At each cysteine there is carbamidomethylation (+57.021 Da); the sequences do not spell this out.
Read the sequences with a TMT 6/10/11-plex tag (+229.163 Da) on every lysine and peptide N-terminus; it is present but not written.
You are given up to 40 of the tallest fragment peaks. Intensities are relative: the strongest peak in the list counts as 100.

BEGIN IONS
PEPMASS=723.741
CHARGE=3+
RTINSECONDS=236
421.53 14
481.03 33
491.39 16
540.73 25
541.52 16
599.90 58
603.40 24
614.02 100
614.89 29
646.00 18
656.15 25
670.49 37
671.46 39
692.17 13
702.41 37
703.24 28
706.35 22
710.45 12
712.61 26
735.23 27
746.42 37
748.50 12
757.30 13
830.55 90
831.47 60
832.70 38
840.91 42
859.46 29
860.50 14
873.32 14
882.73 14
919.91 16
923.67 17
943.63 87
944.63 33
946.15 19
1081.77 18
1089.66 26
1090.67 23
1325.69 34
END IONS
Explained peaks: b7++ (481.03) | y9++ (540.73) | y5 (603.40) | b9++ (614.02) | y11++ (656.15) | b10++ (670.49) | y6 (702.41) | y12++ (712.61) | b5 (746.42) | y7 (830.55) | y7 M+1 (831.47) | b13++ (840.91) | b6 (859.46) | b6 M+1 (860.50) | y8 (943.63) | y8 M+1 (944.63) | b8 (1089.66) | b8 M+1 (1090.67)
Proposed peptide: ENSVSITEHLQVITTLR
ID confidence: confident, 99%
Alternatives: nothing close
Molecular formula: C91[13C]4H162N25[15N]O31 | Calculated mass: 2168.2004 Da | Cleavages seen: 9 of 16 | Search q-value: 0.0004 | Protein: Ankycorbin (RAI14, Q9P0K7) | Organism: Homo sapiens | Stretches of unproven order: E1-S5, T14-R17

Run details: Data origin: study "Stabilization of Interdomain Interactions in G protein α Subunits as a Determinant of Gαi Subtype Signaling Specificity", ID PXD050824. The sample derives from Homo sapiens. Peptides were generated by digestion with trypsin. Instrument: Orbitrap Fusion; fragmentation: CID. Fragment m/z values are accurate only to about 0.5.